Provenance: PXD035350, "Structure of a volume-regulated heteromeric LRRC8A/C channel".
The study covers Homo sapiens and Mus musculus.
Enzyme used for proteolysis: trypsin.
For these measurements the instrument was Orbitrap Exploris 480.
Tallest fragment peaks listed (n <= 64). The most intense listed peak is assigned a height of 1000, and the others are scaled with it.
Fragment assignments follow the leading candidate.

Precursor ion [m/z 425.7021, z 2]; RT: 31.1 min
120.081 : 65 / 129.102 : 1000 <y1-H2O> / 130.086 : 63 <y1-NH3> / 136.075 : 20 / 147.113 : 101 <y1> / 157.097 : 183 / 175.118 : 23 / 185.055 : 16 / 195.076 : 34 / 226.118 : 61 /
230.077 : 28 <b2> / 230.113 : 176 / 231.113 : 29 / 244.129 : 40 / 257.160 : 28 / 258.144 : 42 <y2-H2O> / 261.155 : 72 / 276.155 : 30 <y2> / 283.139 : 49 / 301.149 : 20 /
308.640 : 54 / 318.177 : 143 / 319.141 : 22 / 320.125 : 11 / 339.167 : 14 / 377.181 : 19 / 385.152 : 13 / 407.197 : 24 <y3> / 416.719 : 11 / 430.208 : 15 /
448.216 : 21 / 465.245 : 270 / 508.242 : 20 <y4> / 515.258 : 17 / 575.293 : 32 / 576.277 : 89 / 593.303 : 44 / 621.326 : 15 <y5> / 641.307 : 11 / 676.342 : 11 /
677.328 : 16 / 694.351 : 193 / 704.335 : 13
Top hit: DNLTMEK
Chance of being right: 85%
PTMs: none
Elemental formula: C34H59N9O14S
Monoisotopic mass: 849.3902 Da
Explained intensity: 42%
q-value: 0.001
Species: Homo sapiens
Measured neutral mass: 849.390 Da
Stretches of unproven order: D1-N2